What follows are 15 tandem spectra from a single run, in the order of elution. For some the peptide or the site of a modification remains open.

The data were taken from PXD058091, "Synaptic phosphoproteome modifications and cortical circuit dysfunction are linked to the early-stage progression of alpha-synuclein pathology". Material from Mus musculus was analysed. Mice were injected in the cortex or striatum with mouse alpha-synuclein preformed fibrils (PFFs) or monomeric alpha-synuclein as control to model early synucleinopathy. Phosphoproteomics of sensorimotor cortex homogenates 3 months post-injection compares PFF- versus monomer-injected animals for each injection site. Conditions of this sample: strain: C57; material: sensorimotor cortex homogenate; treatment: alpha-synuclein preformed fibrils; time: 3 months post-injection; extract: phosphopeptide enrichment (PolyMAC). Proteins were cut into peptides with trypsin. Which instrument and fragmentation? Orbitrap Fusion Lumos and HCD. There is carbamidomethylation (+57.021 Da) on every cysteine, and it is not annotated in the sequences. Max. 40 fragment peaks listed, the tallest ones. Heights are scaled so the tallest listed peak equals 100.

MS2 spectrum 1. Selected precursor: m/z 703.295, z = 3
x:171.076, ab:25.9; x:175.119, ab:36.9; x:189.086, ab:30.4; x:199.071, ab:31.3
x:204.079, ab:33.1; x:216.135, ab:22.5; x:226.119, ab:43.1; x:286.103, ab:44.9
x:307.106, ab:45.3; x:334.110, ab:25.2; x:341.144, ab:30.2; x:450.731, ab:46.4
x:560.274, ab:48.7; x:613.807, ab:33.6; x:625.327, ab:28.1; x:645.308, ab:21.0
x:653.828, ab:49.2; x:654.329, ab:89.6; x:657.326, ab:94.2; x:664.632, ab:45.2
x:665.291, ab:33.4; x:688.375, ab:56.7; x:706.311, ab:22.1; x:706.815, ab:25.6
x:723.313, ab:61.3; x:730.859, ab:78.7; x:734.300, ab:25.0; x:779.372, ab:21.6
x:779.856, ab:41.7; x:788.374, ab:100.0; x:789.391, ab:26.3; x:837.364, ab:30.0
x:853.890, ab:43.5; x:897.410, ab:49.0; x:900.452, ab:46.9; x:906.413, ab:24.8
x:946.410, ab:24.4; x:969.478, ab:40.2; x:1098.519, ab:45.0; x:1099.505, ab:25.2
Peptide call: ESSMDFSKES[Phospho]PDKQQER - 0.99
Fragment annotation:
175.12  y1
189.09  a2
199.07  b2-18
216.14  internal-SK
286.10  b3-18
334.11  internal-SMD
450.73  y7^2
560.27  y4
613.81  y10-98^2
657.33  y11-98^2
688.38  y5
706.31  y11^2
706.82  y11^2 M+1
730.86  y12-98^2
779.86  y12^2
788.37  y13-98^2
837.36  y13^2
853.89  y14-98^2
897.41  y15-98^2
900.45  y7
946.41  y15^2
969.48  y8-98
1098.52  y9-98

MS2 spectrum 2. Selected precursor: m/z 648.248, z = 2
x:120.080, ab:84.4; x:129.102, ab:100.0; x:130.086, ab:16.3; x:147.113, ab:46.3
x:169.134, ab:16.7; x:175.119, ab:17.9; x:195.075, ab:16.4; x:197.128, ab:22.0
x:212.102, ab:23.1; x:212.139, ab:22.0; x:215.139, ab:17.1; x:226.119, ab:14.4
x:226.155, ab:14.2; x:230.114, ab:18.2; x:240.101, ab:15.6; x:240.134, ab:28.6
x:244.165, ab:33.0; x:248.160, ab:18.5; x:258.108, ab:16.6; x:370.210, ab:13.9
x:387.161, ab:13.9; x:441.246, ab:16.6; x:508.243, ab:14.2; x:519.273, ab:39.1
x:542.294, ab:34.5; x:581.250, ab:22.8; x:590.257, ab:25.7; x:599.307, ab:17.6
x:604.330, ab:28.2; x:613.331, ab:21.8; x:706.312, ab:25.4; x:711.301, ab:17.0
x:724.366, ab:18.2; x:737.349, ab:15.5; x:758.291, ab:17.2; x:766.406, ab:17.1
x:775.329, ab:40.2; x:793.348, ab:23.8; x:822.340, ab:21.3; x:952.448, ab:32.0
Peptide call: QEFSS[Phospho]EEMTK - 0.75; alternatively QEFS[Phospho]SEEMTK - 0.20
The fragments leave the site open.
Fragment annotation, taking the likeliest candidate:
120.08  immonium F
129.10  y1-18
130.09  y1-17
147.11  y1
230.11  a2
240.10  b2-18
248.16  y2
258.11  b2
387.16  b3-18
508.24  y4
706.31  y6-98
793.35  y7-98

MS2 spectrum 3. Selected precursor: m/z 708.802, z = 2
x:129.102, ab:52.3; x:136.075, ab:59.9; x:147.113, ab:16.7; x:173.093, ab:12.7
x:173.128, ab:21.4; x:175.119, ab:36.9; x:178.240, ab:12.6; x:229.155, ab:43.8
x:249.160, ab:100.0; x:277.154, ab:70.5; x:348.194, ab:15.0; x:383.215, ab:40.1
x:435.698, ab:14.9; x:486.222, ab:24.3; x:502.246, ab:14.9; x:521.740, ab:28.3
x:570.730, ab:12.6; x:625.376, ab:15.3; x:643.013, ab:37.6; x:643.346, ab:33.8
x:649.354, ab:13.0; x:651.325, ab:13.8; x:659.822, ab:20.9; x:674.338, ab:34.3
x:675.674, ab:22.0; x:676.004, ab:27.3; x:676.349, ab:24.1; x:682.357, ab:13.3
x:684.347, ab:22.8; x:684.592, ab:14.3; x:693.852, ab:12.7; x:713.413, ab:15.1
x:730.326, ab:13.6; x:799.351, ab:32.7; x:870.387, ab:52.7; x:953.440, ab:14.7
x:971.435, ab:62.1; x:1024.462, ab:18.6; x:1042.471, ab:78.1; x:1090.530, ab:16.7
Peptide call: YLATAS[Phospho]TMDHAR - 0.98
Fragment annotation:
136.08  immonium Y
173.09  internal-AT
175.12  y1
249.16  a2
277.15  b2
348.19  b3
383.22  y3
435.70  y8-98^2
486.22  y9-98^2
521.74  y10-98^2
570.73  y10^2
659.82  precursor-98^2
730.33  y6
799.35  y7-98
870.39  y8-98
971.44  y9-98
1042.47  y10-98

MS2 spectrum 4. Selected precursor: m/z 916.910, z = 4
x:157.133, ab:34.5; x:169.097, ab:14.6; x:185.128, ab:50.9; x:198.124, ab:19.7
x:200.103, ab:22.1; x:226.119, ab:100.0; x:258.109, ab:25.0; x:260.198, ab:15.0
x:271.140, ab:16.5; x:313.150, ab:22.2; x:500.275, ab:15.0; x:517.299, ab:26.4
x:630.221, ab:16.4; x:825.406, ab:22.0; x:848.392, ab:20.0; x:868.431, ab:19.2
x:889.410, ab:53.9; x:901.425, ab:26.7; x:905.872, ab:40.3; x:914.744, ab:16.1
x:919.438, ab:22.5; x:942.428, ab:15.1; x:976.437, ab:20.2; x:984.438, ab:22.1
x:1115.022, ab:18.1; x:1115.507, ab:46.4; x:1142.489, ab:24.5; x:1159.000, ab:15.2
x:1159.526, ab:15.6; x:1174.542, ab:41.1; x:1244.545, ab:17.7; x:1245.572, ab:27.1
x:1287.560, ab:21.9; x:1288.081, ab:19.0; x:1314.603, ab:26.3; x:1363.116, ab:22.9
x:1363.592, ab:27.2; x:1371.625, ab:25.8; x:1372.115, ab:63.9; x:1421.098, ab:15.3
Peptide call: LAAGAESPQPASGNSPSEDDRSKS[Phospho]APTSPCDQELK - 0.40; alternatively LAAGAESPQPASGNS[Phospho]PSEDDRSKSAPTSPCDQELK - 0.20; alternatively LAAGAESPQPASGNSPS[Phospho]EDDRSKSAPTSPCDQELK - 0.15; alternatively LAAGAESPQPASGNSPSEDDRS[Phospho]KSAPTSPCDQELK - 0.10
The fragments leave the site open.
Fragment annotation, taking the likeliest candidate:
157.13  a2
185.13  b2
200.10  internal-AAG
258.11  internal-GAE
260.20  y2
271.14  internal-AAGA
313.15  internal-SPQ
500.28  y4-17
517.30  y4
630.22  internal-PCDQE
825.41  b9
889.41  y7
976.44  y8
1115.02  y20-98^2
1174.54  y10
1245.57  y11
1287.56  y24-98^2
1314.60  y12-98
1371.63  y26-98^2
1372.12  y26-98^2 M+1

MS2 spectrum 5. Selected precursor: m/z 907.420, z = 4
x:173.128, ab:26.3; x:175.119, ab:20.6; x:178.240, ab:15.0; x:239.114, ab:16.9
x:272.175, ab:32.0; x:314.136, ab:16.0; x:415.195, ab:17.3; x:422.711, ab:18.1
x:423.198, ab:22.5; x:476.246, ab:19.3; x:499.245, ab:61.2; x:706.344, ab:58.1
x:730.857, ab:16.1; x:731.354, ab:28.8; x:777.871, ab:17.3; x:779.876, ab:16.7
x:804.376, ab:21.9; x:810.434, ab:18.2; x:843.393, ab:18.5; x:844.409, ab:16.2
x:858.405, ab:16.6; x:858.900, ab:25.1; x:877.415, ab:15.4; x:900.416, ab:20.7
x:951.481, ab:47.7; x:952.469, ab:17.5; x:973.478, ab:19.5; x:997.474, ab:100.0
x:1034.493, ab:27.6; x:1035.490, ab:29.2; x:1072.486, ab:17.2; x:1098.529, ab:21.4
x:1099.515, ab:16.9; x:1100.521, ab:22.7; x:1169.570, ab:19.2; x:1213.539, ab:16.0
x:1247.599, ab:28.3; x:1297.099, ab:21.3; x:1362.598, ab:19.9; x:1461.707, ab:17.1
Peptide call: IWDPTPSHTPAGAATPGRGDT[Phospho]PGHATPGHGGATSSAR - 0.45; alternatively IWDPTPSHTPAGAAT[Phospho]PGRGDTPGHATPGHGGATSSAR - 0.40
The fragments leave the site open.
Fragment annotation, taking the likeliest candidate:
175.12  y1
239.11  internal-HT
272.18  a2
314.14  internal-DPT
415.20  b3
423.20  internal-TPSH
499.25  y11^2
706.34  y8
730.86  y16^2
843.39  y9
858.41  y19-98^2
858.90  y19-98^2 M+1
877.42  b26^3
900.42  y10
997.47  y11
1035.49  b9
1098.53  y12
1099.52  y24-98^2
1169.57  y13
1247.60  y28-98^2

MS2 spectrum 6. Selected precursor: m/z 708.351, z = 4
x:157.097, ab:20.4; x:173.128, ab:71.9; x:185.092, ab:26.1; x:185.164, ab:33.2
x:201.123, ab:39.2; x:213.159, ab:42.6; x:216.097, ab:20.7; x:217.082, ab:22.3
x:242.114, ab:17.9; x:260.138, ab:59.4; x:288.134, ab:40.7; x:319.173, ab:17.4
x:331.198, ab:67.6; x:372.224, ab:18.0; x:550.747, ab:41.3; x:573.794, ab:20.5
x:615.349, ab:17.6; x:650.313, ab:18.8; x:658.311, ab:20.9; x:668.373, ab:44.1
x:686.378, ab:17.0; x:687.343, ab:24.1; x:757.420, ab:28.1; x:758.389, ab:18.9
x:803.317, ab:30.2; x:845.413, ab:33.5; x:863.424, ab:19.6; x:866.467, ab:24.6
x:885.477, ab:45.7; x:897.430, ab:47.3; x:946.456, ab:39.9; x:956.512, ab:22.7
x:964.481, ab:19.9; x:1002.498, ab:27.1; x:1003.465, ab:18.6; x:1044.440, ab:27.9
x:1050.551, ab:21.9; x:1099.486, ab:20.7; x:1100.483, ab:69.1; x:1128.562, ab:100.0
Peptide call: AAEEKEPAAPAS[Phospho]PAPSPVPSPTPAQPQK - 0.40; alternatively AAEEKEPAAPASPAPS[Phospho]PVPSPTPAQPQK - 0.20
The fragments leave the site open.
Fragment annotation, taking the likeliest candidate:
372.22  y3
658.31  b6
668.37  y6
866.47  y8
897.43  b9
1050.55  y10

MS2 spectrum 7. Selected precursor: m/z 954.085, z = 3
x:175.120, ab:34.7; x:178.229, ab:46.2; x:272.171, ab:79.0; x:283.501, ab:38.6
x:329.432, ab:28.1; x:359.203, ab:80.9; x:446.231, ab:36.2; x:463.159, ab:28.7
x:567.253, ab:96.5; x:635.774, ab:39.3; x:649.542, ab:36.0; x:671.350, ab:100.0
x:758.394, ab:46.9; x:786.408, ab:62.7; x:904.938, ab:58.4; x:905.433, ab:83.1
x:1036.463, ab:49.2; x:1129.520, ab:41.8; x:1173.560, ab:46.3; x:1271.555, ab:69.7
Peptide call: KQAEDTISNASSQLS[Phospho]S[Phospho]PPTSPQSSPR - 0.20; alternatively KQAEDTISNASSQLS[Phospho]SPPTS[Phospho]PQSSPR - 0.15; alternatively KQAEDTISNASSQLSS[Phospho]PPTS[Phospho]PQSSPR - 0.15
The fragments leave the site open.
Fragment annotation, taking the likeliest candidate:
175.12  y1
272.17  y2
359.20  y3
446.23  y4
463.16  internal-S[Phospho]PPT
671.35  y6
758.39  y7
786.41  b7

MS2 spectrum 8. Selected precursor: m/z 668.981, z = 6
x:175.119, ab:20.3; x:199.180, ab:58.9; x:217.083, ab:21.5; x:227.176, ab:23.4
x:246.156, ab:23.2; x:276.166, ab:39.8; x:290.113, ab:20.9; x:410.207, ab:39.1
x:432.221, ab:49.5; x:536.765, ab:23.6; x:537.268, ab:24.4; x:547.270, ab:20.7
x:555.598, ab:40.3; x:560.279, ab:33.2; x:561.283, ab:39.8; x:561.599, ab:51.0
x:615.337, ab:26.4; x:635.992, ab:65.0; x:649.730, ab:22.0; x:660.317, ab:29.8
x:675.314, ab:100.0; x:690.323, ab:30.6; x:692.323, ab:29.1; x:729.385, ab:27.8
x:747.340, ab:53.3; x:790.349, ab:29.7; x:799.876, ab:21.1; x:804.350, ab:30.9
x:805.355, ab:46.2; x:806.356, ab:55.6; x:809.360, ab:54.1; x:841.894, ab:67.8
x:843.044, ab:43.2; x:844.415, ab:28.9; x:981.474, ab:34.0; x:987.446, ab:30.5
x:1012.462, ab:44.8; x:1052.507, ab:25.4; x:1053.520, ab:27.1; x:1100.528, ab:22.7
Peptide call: IISAHGCKVDNSSLTGESEPQTRSPDCTHDNPLETR - 0.90
Fragment annotation:
175.12  y1
199.18  a2
227.18  b2
276.17  y2
615.34  y5
675.31  y17^3
729.39  y6
747.34  y19^3
790.35  y20^3
809.36  y21^3
843.04  y22^3
844.42  y7
981.47  y8
1012.46  y17^2

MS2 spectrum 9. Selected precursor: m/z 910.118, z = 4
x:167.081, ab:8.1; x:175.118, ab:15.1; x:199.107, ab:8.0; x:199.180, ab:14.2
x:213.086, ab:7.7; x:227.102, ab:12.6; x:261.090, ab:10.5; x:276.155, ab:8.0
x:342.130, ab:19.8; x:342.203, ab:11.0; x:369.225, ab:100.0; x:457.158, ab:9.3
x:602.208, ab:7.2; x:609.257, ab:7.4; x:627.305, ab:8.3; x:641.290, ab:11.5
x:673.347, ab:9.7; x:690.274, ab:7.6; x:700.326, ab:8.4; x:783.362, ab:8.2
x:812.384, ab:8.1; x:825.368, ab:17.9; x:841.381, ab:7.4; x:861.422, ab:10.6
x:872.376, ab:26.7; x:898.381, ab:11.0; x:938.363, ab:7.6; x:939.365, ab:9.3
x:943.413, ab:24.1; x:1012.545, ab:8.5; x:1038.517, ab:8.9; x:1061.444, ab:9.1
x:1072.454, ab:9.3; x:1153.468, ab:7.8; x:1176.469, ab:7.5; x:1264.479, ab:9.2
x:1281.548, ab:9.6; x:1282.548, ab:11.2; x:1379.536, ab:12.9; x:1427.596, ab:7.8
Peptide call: TPGDFNYAYQKPENAAGS[Phospho]PDEEDYDYESQEK - 0.40; alternatively TPGDFNY[Phospho]AYQKPENAAGSPDEEDYDYESQEK - 0.10; alternatively TPGDFNYAY[Phospho]QKPENAAGSPDEEDYDYESQEK - 0.10
The fragments leave the site open.
Fragment annotation, taking the likeliest candidate:
199.11  b2
276.16  y2
898.38  y7
1061.44  y8
1176.47  y9

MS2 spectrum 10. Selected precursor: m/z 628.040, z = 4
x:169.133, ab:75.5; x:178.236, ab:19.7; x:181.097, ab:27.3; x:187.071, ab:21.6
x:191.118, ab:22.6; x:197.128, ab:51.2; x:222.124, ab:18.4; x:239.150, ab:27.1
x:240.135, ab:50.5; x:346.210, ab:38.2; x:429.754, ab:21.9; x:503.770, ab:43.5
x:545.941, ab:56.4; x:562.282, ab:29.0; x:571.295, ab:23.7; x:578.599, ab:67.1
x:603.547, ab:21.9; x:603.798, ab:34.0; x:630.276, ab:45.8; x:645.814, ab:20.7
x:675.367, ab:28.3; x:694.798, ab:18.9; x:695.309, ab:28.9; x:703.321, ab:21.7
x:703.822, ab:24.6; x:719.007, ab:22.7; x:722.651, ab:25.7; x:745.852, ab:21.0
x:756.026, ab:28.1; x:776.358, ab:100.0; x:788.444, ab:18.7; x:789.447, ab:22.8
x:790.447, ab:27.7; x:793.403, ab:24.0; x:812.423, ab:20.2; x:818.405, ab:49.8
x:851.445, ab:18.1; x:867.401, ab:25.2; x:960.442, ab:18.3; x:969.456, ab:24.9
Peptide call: KQAFDADPCRFS[Phospho]PPHLTDAQK - 0.90
Fragment annotation:
187.07  internal-DA
239.15  b2-18
240.14  b2-17
346.21  y3
503.77  y9^2
562.28  y5
578.60  y14^3
603.55  precursor-98^4
603.80  precursor-98^4 M+1
675.37  y6
703.32  b12-98^2
703.82  b12-98^2 M+1
776.36  b7
812.42  y7
818.41  y14-98^2
867.40  y14^2
960.44  y16^2

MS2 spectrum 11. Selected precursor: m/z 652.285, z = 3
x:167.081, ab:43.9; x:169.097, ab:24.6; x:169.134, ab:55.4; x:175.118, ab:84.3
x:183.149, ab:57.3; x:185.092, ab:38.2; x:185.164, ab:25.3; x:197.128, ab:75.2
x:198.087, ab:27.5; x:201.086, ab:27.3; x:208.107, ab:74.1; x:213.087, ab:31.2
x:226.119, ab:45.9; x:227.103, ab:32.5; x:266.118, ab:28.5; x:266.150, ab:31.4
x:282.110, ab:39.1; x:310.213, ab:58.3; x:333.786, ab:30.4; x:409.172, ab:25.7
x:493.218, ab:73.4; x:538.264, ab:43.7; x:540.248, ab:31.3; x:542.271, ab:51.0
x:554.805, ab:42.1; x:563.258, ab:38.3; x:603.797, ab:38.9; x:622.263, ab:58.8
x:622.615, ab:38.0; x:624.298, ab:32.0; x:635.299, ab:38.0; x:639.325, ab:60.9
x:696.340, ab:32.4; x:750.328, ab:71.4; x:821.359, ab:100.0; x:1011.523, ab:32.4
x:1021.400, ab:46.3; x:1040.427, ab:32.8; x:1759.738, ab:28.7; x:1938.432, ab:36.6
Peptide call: KTS[Phospho]DFNTFLAQEGCTR - 0.35; alternatively KT[Phospho]SDFNTFLAQEGCTR - 0.30; alternatively KTSDFNT[Phospho]FLAQEGCTR - 0.25
The fragments leave the site open.
Fragment annotation, taking the likeliest candidate:
175.12  y1
493.22  y4
622.26  y5
750.33  y6
821.36  y7
1021.40  b8

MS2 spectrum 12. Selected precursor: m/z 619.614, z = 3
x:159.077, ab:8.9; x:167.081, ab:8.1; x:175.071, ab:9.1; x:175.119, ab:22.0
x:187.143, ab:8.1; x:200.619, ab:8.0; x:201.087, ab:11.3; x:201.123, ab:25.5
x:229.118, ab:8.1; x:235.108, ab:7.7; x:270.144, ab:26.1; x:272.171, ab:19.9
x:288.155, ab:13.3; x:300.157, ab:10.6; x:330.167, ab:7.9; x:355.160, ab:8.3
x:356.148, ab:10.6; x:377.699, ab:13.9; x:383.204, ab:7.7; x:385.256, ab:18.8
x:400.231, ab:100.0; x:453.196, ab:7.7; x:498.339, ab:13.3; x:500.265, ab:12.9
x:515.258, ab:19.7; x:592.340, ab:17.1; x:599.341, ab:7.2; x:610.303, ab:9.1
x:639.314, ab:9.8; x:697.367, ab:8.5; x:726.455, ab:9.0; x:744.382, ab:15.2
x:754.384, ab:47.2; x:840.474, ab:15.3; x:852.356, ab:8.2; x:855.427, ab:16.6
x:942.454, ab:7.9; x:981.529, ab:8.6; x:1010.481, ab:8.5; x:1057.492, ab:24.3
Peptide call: SSLAETLDSTGS[Phospho]LDPQR - 0.99
Fragment annotation:
159.08  internal-TG
175.07  b2
175.12  y1
200.62  y3^2
201.09  internal-AE
201.12  internal-SL
229.12  internal-LD
270.14  b3-18
288.16  b3
330.17  internal-TLD
377.70  y7-98^2
383.20  y3-17
400.23  y3
515.26  y4
697.37  y6-98
754.38  y7-98
852.36  y7
855.43  y8-98
942.45  y9-98
1057.49  y10-98

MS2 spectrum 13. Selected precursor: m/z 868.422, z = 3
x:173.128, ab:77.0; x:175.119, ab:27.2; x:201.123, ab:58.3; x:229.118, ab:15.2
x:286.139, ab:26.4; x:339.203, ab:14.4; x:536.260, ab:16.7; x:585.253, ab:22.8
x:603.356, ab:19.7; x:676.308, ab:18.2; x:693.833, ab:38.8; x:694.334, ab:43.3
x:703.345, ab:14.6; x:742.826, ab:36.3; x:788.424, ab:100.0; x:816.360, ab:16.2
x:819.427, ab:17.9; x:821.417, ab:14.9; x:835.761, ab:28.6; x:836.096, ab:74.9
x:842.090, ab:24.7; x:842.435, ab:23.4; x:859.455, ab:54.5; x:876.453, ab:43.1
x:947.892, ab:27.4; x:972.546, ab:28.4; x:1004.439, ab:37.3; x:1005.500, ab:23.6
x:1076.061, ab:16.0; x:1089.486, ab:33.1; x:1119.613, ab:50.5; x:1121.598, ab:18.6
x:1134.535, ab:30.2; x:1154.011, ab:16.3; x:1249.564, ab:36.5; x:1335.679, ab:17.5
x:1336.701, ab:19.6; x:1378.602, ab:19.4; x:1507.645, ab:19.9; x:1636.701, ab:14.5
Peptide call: T[Phospho]TETRRSQEVTDFLAPLQTSSR - 0.35; alternatively TTETRRS[Phospho]QEVTDFLAPLQTSSR - 0.20; alternatively TT[Phospho]ETRRSQEVTDFLAPLQTSSR - 0.20; alternatively TTET[Phospho]RRSQEVTDFLAPLQTSSR - 0.15
The fragments leave the site open.
Fragment annotation, taking the likeliest candidate:
175.12  y1
339.20  internal-PLQ
536.26  b9-98^2
585.25  b9^2
676.31  b11-18^2
693.83  b12-98^2
694.33  b12-98^2 M+1
742.83  b12^2
788.42  y7
816.36  b13^2
835.76  precursor-98^3
836.10  precursor-98^3 M+1
842.44  y8-17
859.46  y8
972.55  y9
1119.61  y10
1335.68  y12
Likely interfering peptide: SIVEGIIEEEEEDEEGSESVNKR (3+, m/z 869.41): b2 201.12, y5 603.36, y7 819.43, y8 876.45, y9 1005.50, y10 1134.54, y11 1249.56, y12 1378.60, y13 1507.65, y14 1636.70

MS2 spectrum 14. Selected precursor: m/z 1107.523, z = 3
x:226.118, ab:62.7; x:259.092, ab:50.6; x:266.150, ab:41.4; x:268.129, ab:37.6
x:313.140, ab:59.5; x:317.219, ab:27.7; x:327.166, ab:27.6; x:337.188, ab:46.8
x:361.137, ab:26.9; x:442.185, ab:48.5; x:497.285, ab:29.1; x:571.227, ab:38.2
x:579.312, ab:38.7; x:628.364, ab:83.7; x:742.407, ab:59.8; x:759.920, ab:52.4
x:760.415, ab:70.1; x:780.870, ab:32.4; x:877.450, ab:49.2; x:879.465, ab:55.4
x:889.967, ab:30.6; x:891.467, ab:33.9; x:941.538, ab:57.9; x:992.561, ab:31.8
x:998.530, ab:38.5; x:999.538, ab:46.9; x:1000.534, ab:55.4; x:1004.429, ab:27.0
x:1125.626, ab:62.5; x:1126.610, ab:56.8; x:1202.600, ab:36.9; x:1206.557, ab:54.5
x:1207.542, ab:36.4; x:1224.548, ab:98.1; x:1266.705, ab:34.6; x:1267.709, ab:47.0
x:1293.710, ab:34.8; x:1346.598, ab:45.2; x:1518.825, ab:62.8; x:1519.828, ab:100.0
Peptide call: RDTSS[Phospho]NDINGGVEPTPSTVSTPSPSADLLGLR - 0.10; alternatively RDTS[Phospho]SNDINGGVEPTPSTVSTPSPSADLLGLR - 0.10; alternatively RDTSSNDINGGVEPT[Phospho]PSTVSTPSPSADLLGLR - 0.10; alternatively RDTSSNDINGGVEPTPSTVST[Phospho]PSPSADLLGLR - 0.10
The fragments leave the site open.
Fragment annotation, taking the likeliest candidate:
891.47  y18-17^2
941.54  y9
1004.43  b19^2
1125.63  y11

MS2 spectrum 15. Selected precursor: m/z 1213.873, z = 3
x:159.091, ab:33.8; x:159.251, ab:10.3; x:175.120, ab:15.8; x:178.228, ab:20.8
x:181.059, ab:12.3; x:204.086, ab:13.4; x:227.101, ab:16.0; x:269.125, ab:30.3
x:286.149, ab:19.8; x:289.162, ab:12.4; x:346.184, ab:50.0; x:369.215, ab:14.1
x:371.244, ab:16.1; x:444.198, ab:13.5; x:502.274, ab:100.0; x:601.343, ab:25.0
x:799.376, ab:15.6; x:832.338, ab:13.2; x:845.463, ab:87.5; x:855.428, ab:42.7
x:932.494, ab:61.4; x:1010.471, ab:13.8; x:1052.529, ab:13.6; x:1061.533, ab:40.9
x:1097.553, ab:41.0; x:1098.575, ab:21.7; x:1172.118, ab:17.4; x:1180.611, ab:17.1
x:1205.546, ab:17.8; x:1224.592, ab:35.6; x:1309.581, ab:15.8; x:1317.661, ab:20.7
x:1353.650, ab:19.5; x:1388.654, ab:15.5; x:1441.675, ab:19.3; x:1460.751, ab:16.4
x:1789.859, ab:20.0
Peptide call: ERPPFIDLETFNAGSDAGS[Phospho]DSEYESPFVGVGNR - 0.40; alternatively ERPPFIDLETFNAGS[Phospho]DAGSDSEYESPFVGVGNR - 0.20; alternatively ERPPFIDLETFNAGSDAGSDS[Phospho]EYESPFVGVGNR - 0.20; alternatively ERPPFIDLET[Phospho]FNAGSDAGSDSEYESPFVGVGNR - 0.10
The fragments leave the site open.
Fragment annotation, taking the likeliest candidate:
175.12  y1
269.13  b2-17
286.15  b2
289.16  y2
346.18  y3
502.27  y5
601.34  y6
845.46  y8
855.43  b7
932.49  y9
1061.53  y10
1097.55  b9
1180.61  b10-18
1224.59  y11
1353.65  y12
1789.86  b16